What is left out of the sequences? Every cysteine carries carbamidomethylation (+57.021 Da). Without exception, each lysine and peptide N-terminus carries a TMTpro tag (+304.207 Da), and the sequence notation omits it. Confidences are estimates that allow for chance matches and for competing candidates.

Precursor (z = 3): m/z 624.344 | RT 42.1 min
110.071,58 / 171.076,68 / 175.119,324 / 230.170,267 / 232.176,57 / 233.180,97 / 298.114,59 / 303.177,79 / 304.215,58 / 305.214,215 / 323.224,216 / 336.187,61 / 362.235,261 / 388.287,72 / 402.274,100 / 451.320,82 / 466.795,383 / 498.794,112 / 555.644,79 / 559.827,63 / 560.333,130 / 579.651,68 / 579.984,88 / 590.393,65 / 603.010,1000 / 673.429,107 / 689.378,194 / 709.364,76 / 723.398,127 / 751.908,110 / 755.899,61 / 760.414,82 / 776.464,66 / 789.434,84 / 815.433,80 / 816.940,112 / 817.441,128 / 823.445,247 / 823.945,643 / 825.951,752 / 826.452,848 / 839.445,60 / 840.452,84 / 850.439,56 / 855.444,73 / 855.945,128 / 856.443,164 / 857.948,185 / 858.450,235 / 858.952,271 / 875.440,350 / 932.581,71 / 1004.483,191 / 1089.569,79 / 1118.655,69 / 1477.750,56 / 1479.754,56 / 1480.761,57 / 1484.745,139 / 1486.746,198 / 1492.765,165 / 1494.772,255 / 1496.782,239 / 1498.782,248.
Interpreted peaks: y1 = 175.12; y2++ = 304.22; tag ion = 305.21; b1 = 362.24; y5-CH4SO++ = 466.80; y5++ = 498.79; b3 = 560.33; y2-NH3 = 590.39; precursor-CH4SO+++ = 603.01; b4 = 689.38; b5 = 760.41; b6 = 875.44; y5-CH4SO = 932.58; b7 = 1004.48; y10-NH3 = 1492.77
Peptide: GPTEADELM[Oxidation]KR (confidence 0.99)
Intensity explained: 32%
Bond coverage: 8 of 10
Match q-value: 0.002
From protein: Glucose-6-phosphate 1-dehydrogenase (G6PD, P11413)
Position in protein: 488-498
Protein's organism: Homo sapiens
Order taken from the database: P2-T3, L8-M9

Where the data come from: Origin (species): Homo sapiens. Proteins were digested with trypsin. Acquired on Orbitrap Exploris 480 with HCD.